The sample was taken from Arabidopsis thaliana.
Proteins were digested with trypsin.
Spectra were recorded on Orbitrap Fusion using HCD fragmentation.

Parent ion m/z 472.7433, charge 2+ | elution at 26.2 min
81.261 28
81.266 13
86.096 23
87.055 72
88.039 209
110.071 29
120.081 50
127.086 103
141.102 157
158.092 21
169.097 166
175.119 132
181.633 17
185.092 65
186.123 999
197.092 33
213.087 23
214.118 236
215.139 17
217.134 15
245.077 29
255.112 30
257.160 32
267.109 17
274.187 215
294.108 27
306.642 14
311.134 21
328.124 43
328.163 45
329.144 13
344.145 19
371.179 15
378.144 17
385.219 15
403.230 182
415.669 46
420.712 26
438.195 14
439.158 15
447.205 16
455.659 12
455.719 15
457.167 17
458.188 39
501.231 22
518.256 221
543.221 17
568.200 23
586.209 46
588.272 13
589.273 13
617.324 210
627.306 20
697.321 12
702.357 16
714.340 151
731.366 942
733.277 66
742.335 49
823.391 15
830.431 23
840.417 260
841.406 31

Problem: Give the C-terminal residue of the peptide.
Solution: Residue: arginine (R).

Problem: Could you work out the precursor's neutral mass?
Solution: 943.472 Da, i.e. (m/z − 1.00728) × 2.

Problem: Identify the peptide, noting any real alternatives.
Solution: NVNVDEVR (0.99)

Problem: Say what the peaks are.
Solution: 87.055 [a1] | 88.039 [imm. D] | 158.092 [y1-NH3] | 175.119 [y1] | 186.123 [a2] | 197.092 [b2-NH3] | 214.118 [b2] | 245.077 [internal DE] | 257.160 [y2-NH3] | 274.187 [y2] | 311.134 [b3-NH3] | 328.163 [b3] | 329.144 [internal NVD] | 344.145 [internal VDE] | 385.219 [y3-H2O] | 403.230 [y3] | 458.188 [internal NVDE] | 501.231 [y4-NH3] | 518.256 [y4] | 617.324 [y5] | 714.340 [y6-NH3] | 731.366 [y6] | 830.431 [y7]